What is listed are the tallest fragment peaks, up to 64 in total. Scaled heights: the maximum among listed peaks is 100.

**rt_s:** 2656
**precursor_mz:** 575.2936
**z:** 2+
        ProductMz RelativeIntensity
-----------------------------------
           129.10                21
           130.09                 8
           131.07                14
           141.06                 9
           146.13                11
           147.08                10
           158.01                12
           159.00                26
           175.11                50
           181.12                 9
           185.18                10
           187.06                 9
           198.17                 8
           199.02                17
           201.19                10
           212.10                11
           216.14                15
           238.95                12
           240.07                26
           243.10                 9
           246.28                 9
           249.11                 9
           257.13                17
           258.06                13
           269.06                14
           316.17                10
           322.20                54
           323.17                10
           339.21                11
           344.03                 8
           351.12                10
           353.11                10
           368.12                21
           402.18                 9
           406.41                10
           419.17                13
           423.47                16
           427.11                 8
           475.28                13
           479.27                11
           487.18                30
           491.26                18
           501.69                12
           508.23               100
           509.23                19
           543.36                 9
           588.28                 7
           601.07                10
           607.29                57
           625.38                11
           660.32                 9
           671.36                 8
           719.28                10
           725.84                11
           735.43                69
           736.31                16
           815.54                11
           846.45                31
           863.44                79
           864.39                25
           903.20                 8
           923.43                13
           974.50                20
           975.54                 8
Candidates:
1. ASQQQVWFR	99%
Modified residues: none
Theoretical neutral mass: 1148.5727 Da
Precursor mass error: -0.0 ppm
Explained intensity: 51%
Bond coverage: 6 of 8
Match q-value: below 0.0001
Marked peaks: 175.11 = y1; 322.20 = y2; 508.23 = y3; 607.29 = y4; 735.43 = y5; 863.44 = y6; 543.36 = b5; 491.26 = y3-NH3; 846.45 = y6-NH3; 974.50 = y7-NH3; 141.06 = b2-H2O; 269.06 = b3-H2O; 625.38 = b6-NH3; 131.07 = a2; 509.23 = y3 isotope; 736.31 = y5 isotope; 864.39 = y6 isotope

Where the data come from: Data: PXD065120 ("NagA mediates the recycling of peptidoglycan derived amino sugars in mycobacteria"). Sample origin: Mycolicibacterium smegmatis. Sample details: material: whole cells; medium: Middlebrook 7H9; time: mid-exponential phase (OD600 0.8); genotype: nagA deletion mutant. Digestion of the proteins employed trypsin. MS/MS acquired on Orbitrap Fusion. Expect fragment mass errors of up to 0.5 m/z.